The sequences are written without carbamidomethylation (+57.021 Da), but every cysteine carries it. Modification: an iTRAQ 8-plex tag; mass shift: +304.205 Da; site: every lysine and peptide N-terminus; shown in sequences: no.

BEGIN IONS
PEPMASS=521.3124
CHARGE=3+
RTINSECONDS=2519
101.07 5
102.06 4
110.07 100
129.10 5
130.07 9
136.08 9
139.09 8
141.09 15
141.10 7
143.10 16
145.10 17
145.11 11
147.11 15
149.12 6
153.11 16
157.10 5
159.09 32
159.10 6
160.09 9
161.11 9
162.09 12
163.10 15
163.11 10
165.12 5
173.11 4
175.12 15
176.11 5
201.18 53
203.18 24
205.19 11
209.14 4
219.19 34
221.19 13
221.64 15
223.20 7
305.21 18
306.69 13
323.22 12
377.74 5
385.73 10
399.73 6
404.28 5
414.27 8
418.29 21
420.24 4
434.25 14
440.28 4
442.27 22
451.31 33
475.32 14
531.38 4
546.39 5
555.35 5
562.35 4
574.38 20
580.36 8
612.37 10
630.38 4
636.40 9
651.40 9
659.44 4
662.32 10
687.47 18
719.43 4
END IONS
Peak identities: 102.06 [Imm-E]; 110.07 [Imm-H]; 159.09 [Imm-W]; 221.64 [b1++]; 305.21 [tag ion]; 306.69 [b3++]; 399.73 [b4++]; 414.27 [a1]; 442.27 [b1]; 451.31 [y1]; 555.35 [b2]; 562.35 [y2-H2O]; 580.36 [y2]; 612.37 [b3]; 651.40 [y3]
Putative peptide: HLGWLAEK, confident
Elemental formula: C59[13C]14H116N18[15N]2O17 | Cleavages seen: 7 of 7 | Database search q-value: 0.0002 | Order taken from the database: none

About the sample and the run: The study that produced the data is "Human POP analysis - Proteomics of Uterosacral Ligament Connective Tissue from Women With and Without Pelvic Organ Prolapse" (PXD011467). Sample: Homo sapiens. Sample conditions: material: uterosacral ligament connective tissue. Protease used: trypsin. The peptides were measured on Q Exactive.